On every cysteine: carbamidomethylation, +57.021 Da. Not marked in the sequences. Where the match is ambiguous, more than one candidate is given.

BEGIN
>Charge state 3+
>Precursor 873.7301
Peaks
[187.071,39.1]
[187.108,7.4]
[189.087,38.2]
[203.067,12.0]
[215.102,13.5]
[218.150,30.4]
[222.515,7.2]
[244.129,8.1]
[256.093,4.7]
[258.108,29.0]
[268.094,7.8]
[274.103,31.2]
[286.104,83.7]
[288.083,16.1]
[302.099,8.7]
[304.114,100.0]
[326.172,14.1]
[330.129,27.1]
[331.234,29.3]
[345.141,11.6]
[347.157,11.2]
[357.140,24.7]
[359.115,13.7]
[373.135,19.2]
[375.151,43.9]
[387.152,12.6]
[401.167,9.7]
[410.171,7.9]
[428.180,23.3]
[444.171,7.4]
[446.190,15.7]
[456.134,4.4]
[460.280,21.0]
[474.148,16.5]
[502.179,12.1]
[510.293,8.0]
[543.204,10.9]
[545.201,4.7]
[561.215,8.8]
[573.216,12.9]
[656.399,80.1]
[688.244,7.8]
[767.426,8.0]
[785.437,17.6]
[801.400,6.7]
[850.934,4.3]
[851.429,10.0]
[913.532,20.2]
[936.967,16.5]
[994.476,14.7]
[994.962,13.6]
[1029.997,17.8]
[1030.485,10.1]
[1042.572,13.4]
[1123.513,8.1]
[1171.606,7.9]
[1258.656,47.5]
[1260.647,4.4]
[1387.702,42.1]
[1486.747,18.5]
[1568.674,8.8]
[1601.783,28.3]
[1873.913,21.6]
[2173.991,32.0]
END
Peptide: TSDAADADGDVDVESEEKEPVELAK
Chance of being right: 99%
Modifications: none | Monoisotopic mass: 2618.1719 Da | Mass error: -1.3 ppm | Intensity explained: 84% | Backbone bonds with an ion: 20 of 24 | Residues the ladder does not order: T1-S2, G9-D10, P20-V21, A24-K25
Peak assignments: 304.114 -> b_3 | 286.104 -> b_3-H2O | 656.399 -> y_6 | 1258.656 -> y_11 | 375.151 -> b_4 | 1387.702 -> y_12 | 187.071 -> DA internal | 189.087 -> b_2 | 2173.991 -> y_20 | 274.103 -> SDA internal | 218.150 -> y_2 | 331.234 -> y_3 | 258.108 -> DAA internal | 1601.783 -> y_14 | 330.129 -> DVD internal | 357.140 -> b_4-H2O | 428.180 -> b_5-H2O | 460.280 -> y_4 | 913.532 -> y_8 | 373.135 -> DAAD internal | 1486.747 -> y_13 | 1029.997 -> y_19 2+ | 785.437 -> y_7 | 936.967 -> y_17 2+ | 288.083 -> DGD internal | 446.190 -> b_5 | 994.476 -> y_18 2+ | 326.172 -> EPV internal | 215.102 -> DV internal | 1042.572 -> y_9 | 387.152 -> DGDV internal | 203.067 -> SD internal | 345.141 -> SDAA internal | 347.157 -> a_4 | 543.204 -> b_6-H2O | 561.215 -> b_6 | 302.099 -> DAD internal | 767.426 -> y_7-H2O | 510.293 -> PVELA internal | 1171.606 -> y_10 | 187.108 -> DV-CO internal | 801.400 -> y_14 2+ | 256.093 -> SDA-H2O internal | 850.934 -> y_15 2+

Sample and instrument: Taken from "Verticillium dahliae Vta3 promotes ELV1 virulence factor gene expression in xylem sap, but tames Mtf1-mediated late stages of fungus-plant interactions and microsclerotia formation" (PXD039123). The sample was obtained from Verticillium dahliae JR2. Sample conditions: strain: JR2; material: mycelium; medium: potato dextrose medium; time: 5 days growth; extract: GFP-Trap pull-down eluate. The enzyme used for digestion was trypsin. Data were collected on Q Exactive HF. Fragment m/z values are singly charged equivalents where a charge could be assigned, and as recorded otherwise.